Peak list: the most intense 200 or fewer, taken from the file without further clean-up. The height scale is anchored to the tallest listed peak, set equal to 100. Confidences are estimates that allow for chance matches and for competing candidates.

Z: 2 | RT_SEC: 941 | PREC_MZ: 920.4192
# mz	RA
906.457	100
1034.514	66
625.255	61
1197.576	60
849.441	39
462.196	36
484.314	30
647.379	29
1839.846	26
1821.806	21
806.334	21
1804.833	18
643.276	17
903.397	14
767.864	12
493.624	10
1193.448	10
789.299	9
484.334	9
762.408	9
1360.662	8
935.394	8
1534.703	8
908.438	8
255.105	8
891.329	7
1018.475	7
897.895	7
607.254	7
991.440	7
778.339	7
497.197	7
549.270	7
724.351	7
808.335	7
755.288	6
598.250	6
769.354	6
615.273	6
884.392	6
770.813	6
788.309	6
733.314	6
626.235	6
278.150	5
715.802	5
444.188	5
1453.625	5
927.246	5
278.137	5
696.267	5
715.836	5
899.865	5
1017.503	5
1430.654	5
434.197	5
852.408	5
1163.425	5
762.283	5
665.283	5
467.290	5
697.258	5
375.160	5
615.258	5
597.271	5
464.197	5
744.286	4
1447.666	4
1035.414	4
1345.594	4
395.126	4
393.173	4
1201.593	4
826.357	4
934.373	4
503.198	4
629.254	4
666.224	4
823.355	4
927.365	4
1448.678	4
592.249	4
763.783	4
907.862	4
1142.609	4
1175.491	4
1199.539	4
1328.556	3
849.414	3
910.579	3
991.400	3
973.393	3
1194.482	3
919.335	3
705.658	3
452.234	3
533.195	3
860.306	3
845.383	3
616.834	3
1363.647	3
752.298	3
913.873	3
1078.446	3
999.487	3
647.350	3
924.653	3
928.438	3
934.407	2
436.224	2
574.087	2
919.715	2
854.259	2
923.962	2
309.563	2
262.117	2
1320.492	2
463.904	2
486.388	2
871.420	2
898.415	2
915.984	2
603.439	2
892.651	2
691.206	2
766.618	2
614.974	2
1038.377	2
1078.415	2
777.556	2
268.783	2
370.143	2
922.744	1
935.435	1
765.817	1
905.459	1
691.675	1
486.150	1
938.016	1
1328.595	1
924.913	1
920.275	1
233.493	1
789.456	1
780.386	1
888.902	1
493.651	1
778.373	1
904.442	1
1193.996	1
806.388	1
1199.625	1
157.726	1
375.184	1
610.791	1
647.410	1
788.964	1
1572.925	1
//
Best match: (+57.02)-TFSSYYQGSDYPLVR 70% / something else 30%
Observed mass: 1838.824 Da
Fragment assignments:
mz,ion
278.150,a2
375.160,b3-18
393.173,b3
462.196,b4-18
467.290,y4-17
484.334,y4
615.273,a5
625.255,b5-18
643.276,b5
647.379,y5
715.836,y12-17(2+)
724.351,y12(2+)
762.408,y6
767.864,y13(2+)
778.339,a6
788.309,b6-18
806.334,b6
849.441,y7
906.457,y8
934.373,b7
973.393,b8-18
991.400,b8
1017.503,y9-17
1034.514,y9
1078.446,b9
1193.448,b10
1197.576,y10
1360.662,y11
1430.654,y12-17
1447.666,y12
1448.678,y12 iso1
1534.703,y13
1839.846,prec

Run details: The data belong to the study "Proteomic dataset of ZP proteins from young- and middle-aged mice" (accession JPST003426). Taxon: Mus musculus. Conditions of this sample: material: zona pellucida from MII oocytes. Cleaved with trypsin.